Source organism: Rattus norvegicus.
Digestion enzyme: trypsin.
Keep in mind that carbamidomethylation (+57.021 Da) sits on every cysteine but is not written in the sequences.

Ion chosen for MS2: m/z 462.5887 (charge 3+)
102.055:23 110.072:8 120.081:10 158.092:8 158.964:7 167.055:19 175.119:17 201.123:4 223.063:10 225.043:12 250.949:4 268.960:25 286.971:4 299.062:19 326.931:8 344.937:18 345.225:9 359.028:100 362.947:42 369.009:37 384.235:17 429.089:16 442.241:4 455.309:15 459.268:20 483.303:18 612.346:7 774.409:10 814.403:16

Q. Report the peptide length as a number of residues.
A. 12 amino acid residues.

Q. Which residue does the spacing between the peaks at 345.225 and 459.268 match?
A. For a gap of 114.043, the match is asparagine (N), with residue mass 114.043.

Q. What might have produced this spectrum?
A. RINVESDINGLR
Confidence in the match: near certain, 99%

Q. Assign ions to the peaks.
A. 102.06 -> Imm-E | 158.09 -> y1-NH3+ | 175.12 -> y1+ | 345.23 -> y3+ | 384.24 -> b3+ | 442.24 -> y4-NH3+ | 455.31 -> a4+ | 459.27 -> y4+ | 483.30 -> b4+ | 612.35 -> b5+ | 774.41 -> y7+ | 814.40 -> b7+

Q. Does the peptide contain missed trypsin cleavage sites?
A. 1, after R1.